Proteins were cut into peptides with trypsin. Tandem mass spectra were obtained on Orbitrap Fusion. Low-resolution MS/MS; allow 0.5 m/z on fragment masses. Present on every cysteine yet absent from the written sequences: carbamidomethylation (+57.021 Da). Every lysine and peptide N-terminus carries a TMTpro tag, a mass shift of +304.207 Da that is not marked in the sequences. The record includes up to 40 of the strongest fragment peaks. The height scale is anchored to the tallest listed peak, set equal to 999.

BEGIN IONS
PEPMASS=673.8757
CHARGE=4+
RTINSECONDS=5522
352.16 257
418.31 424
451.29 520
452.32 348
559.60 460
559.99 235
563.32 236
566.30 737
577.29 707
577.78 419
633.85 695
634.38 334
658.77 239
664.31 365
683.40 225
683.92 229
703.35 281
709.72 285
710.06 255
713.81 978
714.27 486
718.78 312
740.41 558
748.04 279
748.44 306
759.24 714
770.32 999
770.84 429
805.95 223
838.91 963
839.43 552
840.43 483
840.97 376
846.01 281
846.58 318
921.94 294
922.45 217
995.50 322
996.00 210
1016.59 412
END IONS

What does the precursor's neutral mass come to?
2691.474 Da, from (m/z − 1.00728) × 4.

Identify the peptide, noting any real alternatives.
#1 IPPQYLHLVANEYFHDK	99%

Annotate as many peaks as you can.
352.16 [y3++], 418.31 [b1], 451.29 [y1], 559.99 [y11+++], 566.30 [y2], 577.29 [b7++], 633.85 [b8++], 664.31 [y8++], 683.40 [b9++], 703.35 [y3], 709.72 [b15+++ or b10-H2O++], 713.81 [y9++], 718.78 [b10++], 740.41 [b4], 748.04 [b16+++], 759.24 [y16+++], 770.32 [y10++], 838.91 [y11++], 840.97 [b12++], 921.94 [b13++], 995.50 [b14++], 1016.59 [b6]

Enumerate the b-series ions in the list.
b1, b4, b6, b7, b8, b9, b10, b12, b13, b14 and b16.

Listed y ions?
y1, y2, y3, y8, y9, y10, y11 and y16.

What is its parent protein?
Carboxylic ester hydrolase (CES5A, F7AIM4), residues 405 to 421; number of other genes with the same peptide: 1.